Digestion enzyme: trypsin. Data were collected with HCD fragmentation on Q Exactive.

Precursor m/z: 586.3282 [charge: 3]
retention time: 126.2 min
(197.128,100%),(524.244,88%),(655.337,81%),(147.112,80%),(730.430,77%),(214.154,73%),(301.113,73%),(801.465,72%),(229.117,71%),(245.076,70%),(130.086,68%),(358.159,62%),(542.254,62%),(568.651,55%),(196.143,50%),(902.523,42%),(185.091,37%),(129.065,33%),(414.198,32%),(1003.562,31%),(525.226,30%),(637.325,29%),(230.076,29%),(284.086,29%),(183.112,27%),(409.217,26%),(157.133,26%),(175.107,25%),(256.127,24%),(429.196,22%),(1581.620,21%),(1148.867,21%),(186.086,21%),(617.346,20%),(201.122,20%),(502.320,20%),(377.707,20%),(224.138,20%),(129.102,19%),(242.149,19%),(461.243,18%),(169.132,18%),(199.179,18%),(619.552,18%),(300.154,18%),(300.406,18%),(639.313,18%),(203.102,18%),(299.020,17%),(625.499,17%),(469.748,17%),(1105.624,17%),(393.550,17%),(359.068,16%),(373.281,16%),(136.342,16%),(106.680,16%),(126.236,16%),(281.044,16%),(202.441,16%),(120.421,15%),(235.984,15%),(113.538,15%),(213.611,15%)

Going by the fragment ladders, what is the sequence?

A neutral mass of 1755.963 Da follows from the precursor at m/z 586.3282 with charge 3+.

y series, C-terminal end first, starting from the mass of water plus a proton (19.018):
y1 147.112: +128.094 = K
y3 373.281: +226.169 = a gap consistent with L/I + L/I
y4 502.320: +129.039 = E
y5 617.346: +115.026 = D
y6 730.430: +113.084 = L/I
y7 801.465: +71.035 = A
y8 902.523: +101.058 = T
y9 1003.562: +101.039 = T
Interval from the last y ion to the full peptide (MH+): 753.41 = an unread stretch

From a start of one proton (1.007), the b ions read from the N-terminal end:
b2 242.149: +241.142 = tentatively L/I + Q, order unknown
b ion 542.254: +300.105 = tentatively H + Y, or N + W, order unknown
b ion 655.337: +113.083 = L/I

Joining the ladders at b 655.337 and y 1003.562: 99.08 = V

That gives [241.142][300.105]LVTTALDE[226.169]K; these steps do not settle the rest. L is written for L/I.

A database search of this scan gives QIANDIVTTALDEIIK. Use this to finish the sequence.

QI weighs 241.143, for the gap of 241.142.
AND weighs 300.107, for the gap of 300.105.
II weighs 226.168, for the gap of 226.169.
The whole peptide comes to 1755.962 Da, against 1755.963 measured.

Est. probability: 99%
Marked peaks: y1 = 147.112; y3 = 373.281; y4 = 502.320; y5 = 617.346; y6 = 730.430; y7 = 801.465; y8 = 902.523; y9 = 1003.562; b2 = 242.149; b5 = 542.254; b6 = 655.337; y1-H2O = 129.102; y1-NH3 = 130.086; b2-H2O = 224.138; b4-H2O = 409.217; b5-H2O = 524.244; b5-NH3 = 525.226; b6-H2O = 637.325; a2 = 214.154; int(TT-CO) = 175.107; int(VT-H2O) = 183.112; int(TT-H2O) = 185.091; int(AN) = 186.086; int(VT) = 201.122; int(TT) = 203.102; int(DI) = 229.117; int(ND) = 230.076; int(DE) = 245.076; int(ALD) = 300.154; int(AND) = 301.113; int(LDE) = 358.159; int(IAND) = 414.198; int(ALDE) = 429.196